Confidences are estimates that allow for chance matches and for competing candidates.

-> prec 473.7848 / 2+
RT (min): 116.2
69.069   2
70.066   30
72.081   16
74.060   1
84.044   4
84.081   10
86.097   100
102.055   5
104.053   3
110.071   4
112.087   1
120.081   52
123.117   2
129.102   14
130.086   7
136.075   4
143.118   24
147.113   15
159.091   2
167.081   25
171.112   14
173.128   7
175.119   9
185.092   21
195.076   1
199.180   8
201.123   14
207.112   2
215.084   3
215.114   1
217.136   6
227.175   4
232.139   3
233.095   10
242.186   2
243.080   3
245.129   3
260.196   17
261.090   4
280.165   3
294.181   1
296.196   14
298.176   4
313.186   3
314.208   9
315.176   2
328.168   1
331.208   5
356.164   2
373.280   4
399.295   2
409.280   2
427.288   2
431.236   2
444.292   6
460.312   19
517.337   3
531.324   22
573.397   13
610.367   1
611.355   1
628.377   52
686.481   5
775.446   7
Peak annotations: y1 +K at 147.11, y2 +L at 260.20, y3 +L at 373.28, y4 +S at 460.31, y5 +I at 573.40, y6 +I at 686.48, b2 +EM at 261.09, y1-H2O at 129.10, y1-NH3 at 130.09, y2-H2O at 242.19, b2-H2O at 243.08, b3-H2O at 356.16, a1 at 102.06, a2 at 233.10, IIS-H2O internal at 296.20, IIS internal at 314.21, IISL internal at 427.29, Imm-E-H2O at 84.04, Imm-K-NH3 at 84.08, Imm-L/I at 86.10, Imm-M at 104.05
Top hit: EMIISLLK
How sure: 99%
Bonds covered: 6 of 7; Neutral mass: 945.555 Da; Order not fixed by the main ion series: E1-M2

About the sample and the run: The sample was prepared from Schistosoma mansoni. Experimental condition: material: male head; time: adult, 45 days after mouse infection; sex: male. Enzyme used for proteolysis: trypsin.